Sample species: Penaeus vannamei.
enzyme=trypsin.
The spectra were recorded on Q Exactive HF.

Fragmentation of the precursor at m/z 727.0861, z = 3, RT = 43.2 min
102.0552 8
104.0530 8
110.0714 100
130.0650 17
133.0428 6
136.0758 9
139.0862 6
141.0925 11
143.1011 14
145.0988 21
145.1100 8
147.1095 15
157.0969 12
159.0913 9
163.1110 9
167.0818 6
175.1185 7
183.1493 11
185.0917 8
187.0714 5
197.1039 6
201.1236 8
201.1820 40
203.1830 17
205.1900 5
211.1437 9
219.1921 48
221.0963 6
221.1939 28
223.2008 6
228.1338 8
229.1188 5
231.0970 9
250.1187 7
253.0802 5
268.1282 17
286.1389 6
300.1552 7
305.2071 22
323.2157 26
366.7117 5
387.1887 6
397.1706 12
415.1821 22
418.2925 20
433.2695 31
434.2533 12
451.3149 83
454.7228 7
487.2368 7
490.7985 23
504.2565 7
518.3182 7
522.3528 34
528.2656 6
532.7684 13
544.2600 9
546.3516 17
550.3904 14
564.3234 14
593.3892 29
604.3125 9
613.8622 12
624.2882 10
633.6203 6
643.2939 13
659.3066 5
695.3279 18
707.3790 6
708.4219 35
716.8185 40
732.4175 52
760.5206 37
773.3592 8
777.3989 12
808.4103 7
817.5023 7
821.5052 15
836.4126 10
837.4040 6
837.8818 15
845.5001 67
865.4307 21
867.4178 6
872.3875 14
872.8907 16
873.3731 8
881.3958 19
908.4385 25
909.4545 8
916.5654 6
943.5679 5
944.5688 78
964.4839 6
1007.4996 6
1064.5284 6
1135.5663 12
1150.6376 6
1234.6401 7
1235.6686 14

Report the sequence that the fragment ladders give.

The precursor at m/z 727.0861, charge 3+, has a neutral mass of 2178.236 Da.

y fragments, read from the C-terminus, starting with one water and one proton (19.018):
y1 451.3149: +432.2971 = K(+304.21)
y2 522.3528: +71.0379 = A
y3 593.3892: +71.0364 = A
y4 708.4219: +115.0327 = D
y5 821.5052: +113.0833 = L/I
y? 1235.6686: +414.1634 = residues left unassigned
What is left from the last y ion to MH+: 943.58 = residues left unassigned

The b series is read from the N-terminus and starts from a proton (1.007):
b1 433.2695: +432.2622 = Q with the terminal +304.21
b2 546.3516: +113.0821 = L/I
b? 732.4175: +186.0659 = a mass that would fit W, or A + D, or E + G
b? 845.5001: +113.0826 = L/I
b? 944.5688: +99.0687 = V

Partial sequence: [iTRAQ8plex]-QL(186.0659 Da)LV(414.1634 Da)LDAAK[iTRAQ8plex]. Leu and Ile weigh the same, so both are written L.

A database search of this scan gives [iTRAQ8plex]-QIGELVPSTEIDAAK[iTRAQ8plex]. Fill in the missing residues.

186.0659 = GE (calculated 186.064)
414.1634 = PSTE (calculated 414.175)
Peptide mass: 2178.236 Da (calculated).

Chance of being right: 99%
Annotation: immonium E = 102.0552, internal PST-H2O = 268.1282, internal PST = 286.1389, internal IGE = 300.1552, internal PSTE = 415.1821, b1 = 433.2695, y1 = 451.3149, y2 = 522.3528, internal PSTEI = 528.2656, b2 = 546.3516, y3 = 593.3892, internal PSTEID = 643.2939, y4 = 708.4219, b4 = 732.4175, a5 = 817.5023, y5 = 821.5052, b5 = 845.5001, b6 = 944.5688, y9 = 1235.6686